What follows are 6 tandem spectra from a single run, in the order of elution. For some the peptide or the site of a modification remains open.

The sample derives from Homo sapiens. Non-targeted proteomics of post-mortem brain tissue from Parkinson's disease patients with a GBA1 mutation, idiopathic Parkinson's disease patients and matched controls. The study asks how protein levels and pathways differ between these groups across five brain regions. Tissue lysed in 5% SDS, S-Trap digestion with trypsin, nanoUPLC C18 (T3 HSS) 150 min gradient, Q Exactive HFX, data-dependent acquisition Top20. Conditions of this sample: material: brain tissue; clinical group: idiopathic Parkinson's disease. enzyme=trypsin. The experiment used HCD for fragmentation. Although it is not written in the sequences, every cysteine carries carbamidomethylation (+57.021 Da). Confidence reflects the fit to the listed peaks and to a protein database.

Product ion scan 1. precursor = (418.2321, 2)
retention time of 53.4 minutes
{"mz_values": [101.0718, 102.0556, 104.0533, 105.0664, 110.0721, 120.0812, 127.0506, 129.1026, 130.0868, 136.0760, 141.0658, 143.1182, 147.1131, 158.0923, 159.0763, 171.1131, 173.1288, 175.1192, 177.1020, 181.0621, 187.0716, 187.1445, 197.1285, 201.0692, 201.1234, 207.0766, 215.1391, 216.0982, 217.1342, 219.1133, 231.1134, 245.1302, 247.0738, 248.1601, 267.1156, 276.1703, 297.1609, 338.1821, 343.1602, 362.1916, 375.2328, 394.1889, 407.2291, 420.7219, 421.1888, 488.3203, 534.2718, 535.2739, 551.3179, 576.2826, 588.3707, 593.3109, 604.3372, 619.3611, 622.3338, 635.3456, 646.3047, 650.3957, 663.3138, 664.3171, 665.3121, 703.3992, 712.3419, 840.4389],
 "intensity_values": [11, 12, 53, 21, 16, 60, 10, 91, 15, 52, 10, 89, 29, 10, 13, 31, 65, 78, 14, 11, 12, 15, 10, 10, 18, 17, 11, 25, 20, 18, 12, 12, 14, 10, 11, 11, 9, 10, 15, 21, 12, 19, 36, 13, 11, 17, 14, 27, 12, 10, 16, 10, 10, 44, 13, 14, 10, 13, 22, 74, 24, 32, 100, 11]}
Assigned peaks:
ion	m/z
y1 +K	147.1131
y3 +PY	407.2291
y5 +EV	635.3456
b2 +TV	201.1234
y1-18	129.1026
y1-17	130.0868
a2	173.1288
imm(E)	102.0556
imm(Y)	136.0760
Peptide matches:
  TVEVPYK, probability 0.85
  none of these, probability 0.15
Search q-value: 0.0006

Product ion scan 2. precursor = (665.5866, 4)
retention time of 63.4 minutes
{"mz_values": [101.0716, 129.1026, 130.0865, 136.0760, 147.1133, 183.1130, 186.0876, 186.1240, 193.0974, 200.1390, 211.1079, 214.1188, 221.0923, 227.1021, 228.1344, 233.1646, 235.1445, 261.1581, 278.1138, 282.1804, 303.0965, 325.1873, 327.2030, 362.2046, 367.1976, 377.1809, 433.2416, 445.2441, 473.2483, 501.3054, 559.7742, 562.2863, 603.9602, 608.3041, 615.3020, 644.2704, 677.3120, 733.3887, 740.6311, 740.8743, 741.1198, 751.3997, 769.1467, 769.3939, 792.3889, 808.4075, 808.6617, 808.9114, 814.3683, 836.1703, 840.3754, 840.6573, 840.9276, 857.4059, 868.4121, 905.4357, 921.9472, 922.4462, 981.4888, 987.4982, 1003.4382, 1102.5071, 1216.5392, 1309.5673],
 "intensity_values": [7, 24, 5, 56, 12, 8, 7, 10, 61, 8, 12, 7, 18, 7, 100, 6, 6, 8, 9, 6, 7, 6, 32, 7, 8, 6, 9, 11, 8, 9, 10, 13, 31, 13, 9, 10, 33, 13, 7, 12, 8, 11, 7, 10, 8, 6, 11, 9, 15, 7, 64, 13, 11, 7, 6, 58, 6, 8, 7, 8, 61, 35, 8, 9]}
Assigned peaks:
ion	m/z
y1 +K	147.1133
y4 +PKE	501.3054
y8^2	473.2483
y13^2	792.3889
y15^2 +PE	905.4357
y15^3	603.9602
b7	751.3997
b16^2	922.4462
b16^3	615.3020
y1-18	129.1026
y1-17	130.0865
b7-18	733.3887
imm(Q)	101.0716
Peptide matches:
  IPEPVQSVPEEESHRESEVPKEK, probability 0.90
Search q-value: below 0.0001

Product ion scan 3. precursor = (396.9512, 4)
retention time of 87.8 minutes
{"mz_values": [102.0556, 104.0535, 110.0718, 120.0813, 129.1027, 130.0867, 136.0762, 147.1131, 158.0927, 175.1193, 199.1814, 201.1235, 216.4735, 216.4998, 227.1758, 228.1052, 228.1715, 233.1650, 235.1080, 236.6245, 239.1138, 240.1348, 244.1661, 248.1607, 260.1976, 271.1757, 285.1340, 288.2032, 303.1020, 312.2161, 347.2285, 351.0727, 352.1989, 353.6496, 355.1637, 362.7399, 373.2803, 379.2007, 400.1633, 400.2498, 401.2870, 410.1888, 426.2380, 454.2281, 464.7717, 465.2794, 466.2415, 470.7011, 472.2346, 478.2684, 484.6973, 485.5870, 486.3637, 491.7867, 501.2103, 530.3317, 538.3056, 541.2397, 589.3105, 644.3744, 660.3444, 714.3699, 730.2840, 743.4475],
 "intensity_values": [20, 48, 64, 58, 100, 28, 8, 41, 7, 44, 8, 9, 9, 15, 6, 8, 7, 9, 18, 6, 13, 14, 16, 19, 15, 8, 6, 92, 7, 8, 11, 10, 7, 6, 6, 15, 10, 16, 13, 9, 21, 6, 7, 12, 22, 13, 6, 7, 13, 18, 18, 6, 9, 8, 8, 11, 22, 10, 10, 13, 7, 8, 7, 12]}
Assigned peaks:
ion	m/z
y1 +K	147.1131
y2 +L	260.1976
y3 +I	373.2803
y4 +L	486.3637
y5^2 +H	312.2161
y6^2 +T	362.7399
y9^3 +SQD	352.1989
y1-18	129.1027
y1-17	130.0867
int. DFH	400.1633
int. THLI	465.2794
imm(M)	104.0535
imm(H)	110.0718
imm(F)	120.0813
Peptide matches:
  MDFHSQDTHLILK, probability 0.99
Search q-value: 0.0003

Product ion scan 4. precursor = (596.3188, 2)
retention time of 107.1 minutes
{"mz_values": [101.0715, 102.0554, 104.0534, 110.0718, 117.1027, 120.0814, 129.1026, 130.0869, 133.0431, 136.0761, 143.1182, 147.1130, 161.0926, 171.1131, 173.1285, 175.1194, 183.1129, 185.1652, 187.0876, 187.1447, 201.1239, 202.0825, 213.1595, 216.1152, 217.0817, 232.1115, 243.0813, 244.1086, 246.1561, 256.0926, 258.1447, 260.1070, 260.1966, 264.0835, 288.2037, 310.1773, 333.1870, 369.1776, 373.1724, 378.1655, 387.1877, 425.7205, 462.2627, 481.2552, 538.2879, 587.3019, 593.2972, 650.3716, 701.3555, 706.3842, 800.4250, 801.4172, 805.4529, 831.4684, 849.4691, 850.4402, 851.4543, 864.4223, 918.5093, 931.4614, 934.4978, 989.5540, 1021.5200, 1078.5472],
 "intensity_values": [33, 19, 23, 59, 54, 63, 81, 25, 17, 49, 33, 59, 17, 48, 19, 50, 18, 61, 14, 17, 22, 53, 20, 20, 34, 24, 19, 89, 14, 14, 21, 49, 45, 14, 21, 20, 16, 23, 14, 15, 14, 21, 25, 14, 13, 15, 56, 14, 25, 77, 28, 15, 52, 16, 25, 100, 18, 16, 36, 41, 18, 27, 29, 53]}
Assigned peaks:
ion	m/z
y1 +K	147.1130
y2 +L	260.1966
y4 +SD	462.2627
y5 +M	593.2972
y6 +L	706.3842
y7 +V	805.4529
y8 +E	934.4978
y9 +S	1021.5200
y10 +G	1078.5472
b2 +LG	171.1131
b3 +S	258.1447
b4 +E	387.1877
y1-18	129.1026
y1-17	130.0869
b4-18	369.1776
a2	143.1182
int. GSEV	373.1724
imm(E)	102.0554
imm(M)	104.0534
Peptide matches:
  LGSEVLMSDLK, probability 0.99
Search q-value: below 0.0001
Probable second peptide in the scan: VCMVYDLYK, charge 2, m/z 595.78; its peaks: b2 260.1070, y2 310.1773, y4 538.2879, y5 701.3555, y6 800.4250, y7 931.4614

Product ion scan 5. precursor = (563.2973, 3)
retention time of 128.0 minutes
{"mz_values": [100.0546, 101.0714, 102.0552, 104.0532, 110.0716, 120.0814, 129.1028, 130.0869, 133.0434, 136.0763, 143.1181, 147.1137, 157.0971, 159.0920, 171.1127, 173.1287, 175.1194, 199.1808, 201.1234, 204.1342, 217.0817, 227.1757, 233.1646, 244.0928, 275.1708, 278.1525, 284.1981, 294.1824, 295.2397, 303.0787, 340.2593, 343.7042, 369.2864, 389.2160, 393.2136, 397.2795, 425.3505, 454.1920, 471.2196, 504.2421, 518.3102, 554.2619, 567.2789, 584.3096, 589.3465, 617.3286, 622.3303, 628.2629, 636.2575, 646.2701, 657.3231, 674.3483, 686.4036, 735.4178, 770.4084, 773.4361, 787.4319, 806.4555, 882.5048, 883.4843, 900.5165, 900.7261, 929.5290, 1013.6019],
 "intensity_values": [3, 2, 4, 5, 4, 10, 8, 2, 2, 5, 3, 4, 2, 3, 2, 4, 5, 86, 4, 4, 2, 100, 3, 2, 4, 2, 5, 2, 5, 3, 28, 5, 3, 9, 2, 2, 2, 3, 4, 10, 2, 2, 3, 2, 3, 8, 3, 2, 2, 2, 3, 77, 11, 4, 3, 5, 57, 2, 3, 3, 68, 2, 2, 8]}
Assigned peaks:
ion	m/z
y1 +R	175.1194
y4 +VMI	518.3102
y5 +A	589.3465
y6 +P	686.4036
y6^2	343.7042
y7 +S	773.4361
y9 +GV	929.5290
b2 +TD	217.0817
b6	646.2701
b6-18	628.2629
imm(Q)	101.0714
imm(M)	104.0532
Peptide matches:
  TDQDSVIGVSPAVMIR, probability 0.90
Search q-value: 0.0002
Probable second peptide in the scan: ILLLGLDNAGK, charge 2, m/z 563.85; its peaks: y1 147.1137, y2 204.1342, b2 227.1757, y3 275.1708, b3 340.2593, y4 389.2160, y5 504.2421, y6 617.3286, y7 674.3483, y8 787.4319, y9 900.5165, y10 1013.6019

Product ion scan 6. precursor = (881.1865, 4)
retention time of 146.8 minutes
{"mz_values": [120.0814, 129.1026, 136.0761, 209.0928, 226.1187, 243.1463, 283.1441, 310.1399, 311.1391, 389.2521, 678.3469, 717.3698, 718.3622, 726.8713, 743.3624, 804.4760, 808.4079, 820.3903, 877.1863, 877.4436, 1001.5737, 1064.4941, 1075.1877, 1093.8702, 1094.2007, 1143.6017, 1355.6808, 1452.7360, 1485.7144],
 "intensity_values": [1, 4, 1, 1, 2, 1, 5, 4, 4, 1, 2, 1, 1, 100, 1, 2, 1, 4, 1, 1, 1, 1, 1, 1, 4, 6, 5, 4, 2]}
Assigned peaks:
ion	m/z
y6	717.3698
y12	1485.7144
y12^2	743.3624
y29^3	1093.8702
b2 +NK	243.1463
b2-17	226.1187
b3-17	283.1441
imm(F)	120.0814
y29^3 M+1	1094.2007
Peptide matches:
  NKGPSPVSSEGIKDFFSMKPEWENLNQSNVR, probability 0.60
  none of these, probability 0.40
Probable second peptide in the scan: FYPPDPAQLTEDITR, charge 2, m/z 881.94; its peaks: b2 311.1391, y3 389.2521, y10 1143.6017, y12 1355.6808, y13 1452.7360